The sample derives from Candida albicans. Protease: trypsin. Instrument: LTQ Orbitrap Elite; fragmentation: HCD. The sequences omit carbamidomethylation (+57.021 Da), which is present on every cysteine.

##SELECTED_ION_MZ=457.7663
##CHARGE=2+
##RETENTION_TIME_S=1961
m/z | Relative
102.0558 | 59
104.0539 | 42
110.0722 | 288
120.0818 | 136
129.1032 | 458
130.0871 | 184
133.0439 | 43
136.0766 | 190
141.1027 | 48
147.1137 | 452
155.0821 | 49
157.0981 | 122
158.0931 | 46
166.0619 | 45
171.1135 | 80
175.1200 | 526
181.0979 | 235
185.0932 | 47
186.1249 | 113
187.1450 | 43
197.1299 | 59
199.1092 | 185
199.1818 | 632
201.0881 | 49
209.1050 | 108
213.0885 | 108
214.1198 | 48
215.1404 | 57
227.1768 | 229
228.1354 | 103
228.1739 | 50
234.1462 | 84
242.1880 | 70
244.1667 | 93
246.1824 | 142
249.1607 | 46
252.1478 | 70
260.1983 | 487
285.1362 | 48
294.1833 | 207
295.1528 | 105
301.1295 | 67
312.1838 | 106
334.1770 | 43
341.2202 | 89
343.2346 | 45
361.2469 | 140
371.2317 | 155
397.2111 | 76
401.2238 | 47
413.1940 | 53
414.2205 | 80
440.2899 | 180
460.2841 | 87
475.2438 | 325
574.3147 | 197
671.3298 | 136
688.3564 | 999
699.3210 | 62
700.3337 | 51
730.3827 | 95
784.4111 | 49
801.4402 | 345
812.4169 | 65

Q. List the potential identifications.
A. ILNVYHR 0.99

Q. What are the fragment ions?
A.
m/z 110.0722: imm. H
m/z 136.0766: imm. Y
m/z 158.0931: y1-NH3
m/z 175.1200: y1
m/z 186.1249: int(NV-CO)
m/z 199.1818: a2
m/z 214.1198: int(NV)
m/z 227.1768: b2
m/z 228.1354: int(LN)
m/z 295.1528: y2-NH3
m/z 301.1295: int(YH)
m/z 341.2202: b3
m/z 401.2238: y6²⁺
m/z 440.2899: b4
m/z 475.2438: y3
m/z 574.3147: y4
m/z 671.3298: y5-NH3
m/z 688.3564: y5
m/z 784.4111: y6-NH3
m/z 801.4402: y6

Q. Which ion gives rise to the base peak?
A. The identity of the m/z 688.3564 peak is y5: the last 5 residues (NVYHR), charge 1+.

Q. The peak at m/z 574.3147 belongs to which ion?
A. That peak, m/z 574.3147, is y4: the last 4 residues (VYHR), charge 1+.

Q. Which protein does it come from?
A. Squalene synthase ERG9 (ERG9, A0A1D8PI71), residues 129 to 135.